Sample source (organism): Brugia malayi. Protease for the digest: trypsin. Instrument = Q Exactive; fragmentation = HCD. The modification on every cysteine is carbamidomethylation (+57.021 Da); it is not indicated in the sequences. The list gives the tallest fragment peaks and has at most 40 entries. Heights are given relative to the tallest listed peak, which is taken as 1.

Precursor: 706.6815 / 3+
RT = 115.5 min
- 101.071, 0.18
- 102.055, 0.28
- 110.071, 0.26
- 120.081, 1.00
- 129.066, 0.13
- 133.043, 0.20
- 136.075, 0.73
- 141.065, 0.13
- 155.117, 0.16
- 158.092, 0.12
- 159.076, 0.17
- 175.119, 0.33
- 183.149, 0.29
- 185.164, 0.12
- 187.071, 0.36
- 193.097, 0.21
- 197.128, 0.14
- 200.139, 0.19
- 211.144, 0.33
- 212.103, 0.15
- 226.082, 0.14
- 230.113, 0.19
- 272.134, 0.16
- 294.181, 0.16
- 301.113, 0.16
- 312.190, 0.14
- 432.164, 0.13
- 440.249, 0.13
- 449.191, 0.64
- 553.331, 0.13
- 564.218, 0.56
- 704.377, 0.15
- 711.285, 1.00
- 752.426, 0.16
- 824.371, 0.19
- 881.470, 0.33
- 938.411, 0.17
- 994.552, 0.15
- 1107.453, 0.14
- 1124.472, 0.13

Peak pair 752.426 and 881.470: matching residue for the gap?
gap=129.044; residue=glutamate (E); residue mass=129.043

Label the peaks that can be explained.
101.07: imm. Q, 102.06: imm. E, 120.08: imm. F, 133.04: imm. C(cam), 158.09: y1-NH3, 159.08: internal GE-CO, 175.12: y1, 183.15: a2, 187.07: internal GE, 211.14: b2, 212.10: internal TQ-H2O, 230.11: internal TQ, 272.13: y2-NH3, 294.18: internal PLT-H2O, 301.11: internal GEN, 312.19: internal PLT, 432.16: y3-NH3, 440.25: internal PLTQ, 449.19: y3, 553.33: b5, 564.22: y4, 711.29: y5, 752.43: b7, 824.37: y6, 881.47: b8, 938.41: y7, 994.55: b9, 1107.45: y9-NH3, 1124.47: y9

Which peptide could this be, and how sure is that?
1. LPLTQAQEIGENLFDCNR (0.98)

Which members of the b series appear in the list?
b2, b5, b7, b8 and b9.

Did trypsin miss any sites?
No, none.

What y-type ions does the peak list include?
y1, y3, y4, y5, y6, y7 and y9.

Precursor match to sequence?
The theoretical m/z is 706.6810, which gives an error of +0.7 ppm.